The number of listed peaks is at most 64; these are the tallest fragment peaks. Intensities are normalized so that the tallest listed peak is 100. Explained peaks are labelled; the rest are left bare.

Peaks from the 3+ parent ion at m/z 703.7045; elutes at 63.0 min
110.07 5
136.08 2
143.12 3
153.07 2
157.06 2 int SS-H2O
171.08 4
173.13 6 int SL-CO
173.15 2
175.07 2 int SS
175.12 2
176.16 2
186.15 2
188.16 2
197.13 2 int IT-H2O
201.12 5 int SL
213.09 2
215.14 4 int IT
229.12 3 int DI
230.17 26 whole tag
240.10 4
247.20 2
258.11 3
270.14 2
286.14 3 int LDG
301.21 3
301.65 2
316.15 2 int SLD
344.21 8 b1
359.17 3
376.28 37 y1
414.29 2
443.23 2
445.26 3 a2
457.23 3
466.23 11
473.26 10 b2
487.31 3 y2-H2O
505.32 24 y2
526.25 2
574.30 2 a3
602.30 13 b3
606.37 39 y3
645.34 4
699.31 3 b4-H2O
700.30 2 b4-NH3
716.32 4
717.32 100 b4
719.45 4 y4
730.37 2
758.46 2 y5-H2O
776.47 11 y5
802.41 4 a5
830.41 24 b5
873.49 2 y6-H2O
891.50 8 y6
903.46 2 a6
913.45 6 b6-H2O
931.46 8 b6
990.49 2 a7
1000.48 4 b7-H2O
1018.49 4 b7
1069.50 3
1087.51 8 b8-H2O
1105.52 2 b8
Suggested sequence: [TMT6plex]-NEEDITSSLDGLTEK[TMT6plex] (near certain)
Modified residues: a TMT 6/10/11-plex tag on the N-terminus and a TMT 6/10/11-plex tag on K15
Formula: C83[13C]8H151N19[15N]2O35
Calculated monoisotopic mass: 2108.0891 Da
Precursor error: +1.2 ppm
Matched intensity: 84%
Bonds covered: 14 of 14
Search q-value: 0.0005
Measured neutral mass: 2108.092 Da

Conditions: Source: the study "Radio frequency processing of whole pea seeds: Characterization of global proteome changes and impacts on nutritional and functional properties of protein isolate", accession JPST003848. The biological material was derived from Lathyrus oleraceus subsp. oleraceus. Digestion: trypsin. Data were collected with HCD fragmentation on Q Exactive.